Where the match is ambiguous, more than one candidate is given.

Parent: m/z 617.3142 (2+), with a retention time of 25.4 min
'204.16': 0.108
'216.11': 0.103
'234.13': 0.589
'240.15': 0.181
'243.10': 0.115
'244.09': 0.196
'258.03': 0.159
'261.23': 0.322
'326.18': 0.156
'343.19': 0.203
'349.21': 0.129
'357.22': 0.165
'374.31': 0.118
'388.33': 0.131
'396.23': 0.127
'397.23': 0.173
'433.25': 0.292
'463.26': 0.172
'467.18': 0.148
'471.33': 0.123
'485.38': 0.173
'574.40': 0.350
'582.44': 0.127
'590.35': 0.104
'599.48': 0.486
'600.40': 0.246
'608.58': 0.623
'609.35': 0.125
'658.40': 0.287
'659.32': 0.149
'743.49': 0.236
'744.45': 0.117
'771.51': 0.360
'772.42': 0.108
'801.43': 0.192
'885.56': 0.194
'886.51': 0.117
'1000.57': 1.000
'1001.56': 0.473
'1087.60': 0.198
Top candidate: RFEPQINDSK
Assignment confidence: 0.99
PTMs: none
Formula: C53H84N16O18
Monoisotopic mass: 1232.6149 Da
Mass error: -0.9 ppm
Intensity explained: 56%
Cleavages seen: 6 of 9
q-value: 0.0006
Precursor neutral mass: 1232.614 Da
Stretches of unproven order: R1-E3, P4-Q5
Ion assignments: 216.11 is y2-18, 234.13 is y2, 349.21 is y3, 433.25 is b3, 463.26 is y4, 608.58 is precursor-18^2, 658.40 is b5, 659.32 is b5 iso1, 743.49 is a6, 771.51 is b6, 772.42 is b6 iso1, 801.43 is y7, 885.56 is b7, 886.51 is b7 iso1, 1000.57 is b8, 1001.56 is b8 iso1, 1087.60 is b9

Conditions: Protease used: trypsin. MS instrument: Orbitrap Fusion Lumos | fragmentation: HCD. MS2 resolution: low (0.5 m/z tolerance).